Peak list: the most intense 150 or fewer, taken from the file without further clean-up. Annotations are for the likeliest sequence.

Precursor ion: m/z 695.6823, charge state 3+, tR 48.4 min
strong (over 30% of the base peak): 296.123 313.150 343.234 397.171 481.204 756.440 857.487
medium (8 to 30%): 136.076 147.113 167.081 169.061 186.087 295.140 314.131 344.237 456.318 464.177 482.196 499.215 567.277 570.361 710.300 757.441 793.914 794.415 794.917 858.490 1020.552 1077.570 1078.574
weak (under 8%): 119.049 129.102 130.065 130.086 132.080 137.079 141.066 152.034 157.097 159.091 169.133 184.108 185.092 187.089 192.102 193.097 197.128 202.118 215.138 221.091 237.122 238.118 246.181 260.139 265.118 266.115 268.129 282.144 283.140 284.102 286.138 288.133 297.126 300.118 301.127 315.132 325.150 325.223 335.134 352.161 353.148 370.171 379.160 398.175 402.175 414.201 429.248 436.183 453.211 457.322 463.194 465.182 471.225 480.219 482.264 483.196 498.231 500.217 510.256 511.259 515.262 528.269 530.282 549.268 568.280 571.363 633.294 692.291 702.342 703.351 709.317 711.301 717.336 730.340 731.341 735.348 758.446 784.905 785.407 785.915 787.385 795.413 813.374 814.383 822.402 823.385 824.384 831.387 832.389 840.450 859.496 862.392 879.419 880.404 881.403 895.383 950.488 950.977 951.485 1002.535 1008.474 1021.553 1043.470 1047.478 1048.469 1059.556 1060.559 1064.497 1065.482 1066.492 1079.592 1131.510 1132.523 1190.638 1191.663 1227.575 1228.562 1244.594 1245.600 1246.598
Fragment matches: 147.113 [y1 +K], 246.181 [y2 +V], 343.234 [y3 +P], 456.318 [y4 +I], 570.361 [y5 +N], 756.440 [y6 +W], 857.487 [y7 +T], 429.248 [y7 2+], 1020.552 [y8 +Y], 1077.570 [y9 +G], 793.914 [y14 2+], 186.087 [b2 +AN], 283.140 [b3 +P], 370.171 [b4 +S], 499.215 [b5 +Q(deam)], 895.383 [b9], 1065.482 [b11 +LG], 129.102 [y1-H2O], 130.086 [y1-NH3], 325.223 [y3-H2O], 1002.535 [y8-H2O], 1059.556 [y9-H2O], 530.282 [y9-H2O 2+], 784.905 [y14-H2O 2+], 785.407 [y14-NH3 2+], 169.061 [b2-NH3], 266.115 [b3-NH3], 352.161 [b4-H2O], 353.148 [b4-NH3], 481.204 [b5-H2O], 1047.478 [b11-H2O], 157.097 [int PS-CO], 167.081 [int PS-H2O], 169.133 [int PV-CO], 185.092 [int PS], 193.097 [int GY-CO], 197.128 [int PV], 221.091 [int GY], 237.122 [int YT-CO], 260.139 [int TW-CO], 265.118 [int YT], 282.144 [int PPS], 286.138 [int DLG], 288.133 [int TW], 300.118 [int PSD], 301.127 [int WN], 397.171 [int PPSD], 402.175 [int TWN], 510.256 [int PPSDL], 515.262 [int TWNI], 567.277 [int PPSDLG], 136.076 [immonium Y], 159.091 [immonium W], 137.079 [immonium Y 13C], 187.089 [b2 13C], 344.237 [y3 13C], 398.175 [int PPSD 13C], 457.322 [y4 13C], 500.217 [b5 13C], 511.259 [int PPSDL 13C], 568.280 [int PPSDLG 13C], 571.363 [y5 13C], 757.441 [y6 13C], 758.446 [y6 13C2], 785.915 [y14-NH3 2+ 13C], 794.415 [y14 2+ 13C], 794.917 [y14 2+ 13C2], 795.413 [y14 2+ 13C3], 858.490 [y7 13C], 859.496 [y7 13C2], 1021.553 [y8 13C], 1060.559 [y9-H2O 13C], 1066.492 [b11 13C], 1078.574 [y9 13C]
Shortlist:
1) ANPSQ(deam)PPSDLGYTWNIPVK | 98%
Precursor error: +1.7 ppm
Intensity explained: 70%
From protein: Glutamyl aminopeptidase (ENPEP, Q07075)
Organism: Homo sapiens
Measured neutral mass: 2084.025 Da

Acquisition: Origin (species): Homo sapiens. Digest: trypsin. The data were collected using HCD fragmentation.